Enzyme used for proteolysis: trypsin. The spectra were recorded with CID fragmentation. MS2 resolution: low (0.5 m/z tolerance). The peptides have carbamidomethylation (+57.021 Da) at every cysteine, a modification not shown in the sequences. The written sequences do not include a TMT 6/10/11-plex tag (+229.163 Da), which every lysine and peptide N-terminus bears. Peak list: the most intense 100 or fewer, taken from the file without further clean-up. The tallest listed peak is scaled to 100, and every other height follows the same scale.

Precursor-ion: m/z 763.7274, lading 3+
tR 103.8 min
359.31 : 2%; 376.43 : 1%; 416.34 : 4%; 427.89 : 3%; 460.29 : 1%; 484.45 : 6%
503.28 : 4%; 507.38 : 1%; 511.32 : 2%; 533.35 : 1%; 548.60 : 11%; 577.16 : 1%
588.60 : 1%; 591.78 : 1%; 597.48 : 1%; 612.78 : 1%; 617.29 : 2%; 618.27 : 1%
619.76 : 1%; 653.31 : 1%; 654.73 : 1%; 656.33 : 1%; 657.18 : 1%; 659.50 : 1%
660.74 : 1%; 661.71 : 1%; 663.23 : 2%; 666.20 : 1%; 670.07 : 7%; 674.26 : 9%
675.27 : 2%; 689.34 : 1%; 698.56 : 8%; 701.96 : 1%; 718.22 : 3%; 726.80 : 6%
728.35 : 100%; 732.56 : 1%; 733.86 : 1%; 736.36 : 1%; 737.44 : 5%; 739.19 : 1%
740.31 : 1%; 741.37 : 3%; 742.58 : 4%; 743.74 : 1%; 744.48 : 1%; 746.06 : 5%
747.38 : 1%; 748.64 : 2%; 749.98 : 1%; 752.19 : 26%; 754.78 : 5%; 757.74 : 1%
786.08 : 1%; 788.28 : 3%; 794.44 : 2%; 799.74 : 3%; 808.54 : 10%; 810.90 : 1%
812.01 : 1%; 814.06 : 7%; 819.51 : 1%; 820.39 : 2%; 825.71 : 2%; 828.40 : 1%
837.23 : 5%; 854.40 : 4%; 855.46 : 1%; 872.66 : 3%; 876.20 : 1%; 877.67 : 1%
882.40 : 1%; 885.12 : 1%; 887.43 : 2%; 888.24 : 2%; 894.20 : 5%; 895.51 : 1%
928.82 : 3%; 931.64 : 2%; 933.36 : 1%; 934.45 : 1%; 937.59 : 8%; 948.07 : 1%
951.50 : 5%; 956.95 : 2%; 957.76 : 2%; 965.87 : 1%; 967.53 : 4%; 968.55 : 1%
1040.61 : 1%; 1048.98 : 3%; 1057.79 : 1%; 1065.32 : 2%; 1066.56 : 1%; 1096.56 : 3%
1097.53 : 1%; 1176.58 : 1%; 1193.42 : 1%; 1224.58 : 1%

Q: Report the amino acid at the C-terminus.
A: Arginine [R].

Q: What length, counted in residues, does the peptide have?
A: 20 residues long.

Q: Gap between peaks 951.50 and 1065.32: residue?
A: The difference is 113.82, which corresponds to asparagine (N), residue mass 114.04.

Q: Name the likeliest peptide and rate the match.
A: {"APITELLEQNGGYGNSGPSR": "very strong, 99%"}

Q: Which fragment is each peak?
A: b8²⁺ 548.60 | b13²⁺ 808.54 | y7 674.26 | b16²⁺ or y18-H2O²⁺ 937.59 | b11²⁺ 698.56 | b10²⁺ 670.07 | b12²⁺ 726.80 | y10 951.50 | y4 416.34 | b7 967.53 | y5 503.28 | b6 854.40 | b19-H2O²⁺ 1048.98 | b5 741.37 | b8 1096.56 | y11 1065.32 | y3 359.31 | y7 iso1 675.27 | b7 iso1 968.55 | b8 iso1 1097.53 | b6 iso1 855.46

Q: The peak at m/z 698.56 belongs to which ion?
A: The ion b11²⁺ gives the peak at m/z 698.56; it corresponds to the first 11 residues (APITELLEQNG), charge 2+.

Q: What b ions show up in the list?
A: b5, b6, b7, b8, b10, b11, b12 and b13.

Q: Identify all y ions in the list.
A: y3, y4, y5, y7, y10 and y11.

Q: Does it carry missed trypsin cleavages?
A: None present.